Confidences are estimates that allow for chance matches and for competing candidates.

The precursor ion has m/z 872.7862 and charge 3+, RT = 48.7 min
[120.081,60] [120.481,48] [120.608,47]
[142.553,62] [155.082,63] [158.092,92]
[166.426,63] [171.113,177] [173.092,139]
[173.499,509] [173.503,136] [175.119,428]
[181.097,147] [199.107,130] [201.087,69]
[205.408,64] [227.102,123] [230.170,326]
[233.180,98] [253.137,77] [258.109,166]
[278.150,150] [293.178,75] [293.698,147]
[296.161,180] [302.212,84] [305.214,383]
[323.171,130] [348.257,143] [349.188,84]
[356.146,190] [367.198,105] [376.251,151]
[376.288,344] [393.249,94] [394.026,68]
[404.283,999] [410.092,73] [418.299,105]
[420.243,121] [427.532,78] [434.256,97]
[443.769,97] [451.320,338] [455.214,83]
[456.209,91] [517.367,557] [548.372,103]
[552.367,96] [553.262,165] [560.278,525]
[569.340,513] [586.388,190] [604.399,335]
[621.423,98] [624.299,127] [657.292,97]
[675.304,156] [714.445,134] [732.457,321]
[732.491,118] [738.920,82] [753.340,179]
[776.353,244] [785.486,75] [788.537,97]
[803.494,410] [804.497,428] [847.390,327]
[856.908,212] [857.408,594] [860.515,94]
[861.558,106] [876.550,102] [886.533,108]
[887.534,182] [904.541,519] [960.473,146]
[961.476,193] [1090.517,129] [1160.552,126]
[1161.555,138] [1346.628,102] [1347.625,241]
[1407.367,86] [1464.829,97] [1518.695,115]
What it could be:
1. (+304.21)-VLSQATPPTAGEAELATDQQER (0.99)
Elemental formula: C104[13C]7H183N29[15N]2O41 | Monoisotopic mass: 2615.3363 Da | Bond coverage: 15 of 21 | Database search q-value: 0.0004 | Source protein: Hsp70-binding protein 1 (Hspbp1, Q6IMX7) | Location: 97-118 | Measured neutral mass: 2615.337 Da
Annotation: 155.082 internal AT-H2O, 158.092 y1-NH3, 171.113 internal TP-CO, 173.092 internal AT, 175.119 y1, 181.097 internal TP-H2O, 199.107 internal TP, 201.087 internal EA, 258.109 internal QE, 278.150 internal TPP-H2O, 296.161 internal TPP, 305.214 whole tag, 367.198 internal ATPP, 376.288 a1, 404.283 b1, 456.209 internal PTAGE, 517.367 b2, 553.262 internal PPTAGE, 560.278 y4, 586.388 b3-H2O, 604.399 b3, 657.292 y5-H2O, 675.304 y5, 714.445 b4-H2O, 732.457 b4, 776.353 y6, 785.486 b5-H2O, 803.494 b5, 804.497 b5 isotope, 847.390 y7, 856.908 y16++, 876.550 a6, 886.533 b6-H2O, 904.541 b6, 960.473 y8, 1160.552 y10, 1161.555 y10 isotope, 1346.628 y12, 1518.695 y14

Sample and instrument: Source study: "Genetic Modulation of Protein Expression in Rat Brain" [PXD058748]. Sample organism: Rattus norvegicus. Conditions of this sample: material: whole brain. For digestion, trypsin was used. Mass spectrometer Orbitrap Fusion, fragmentation HCD.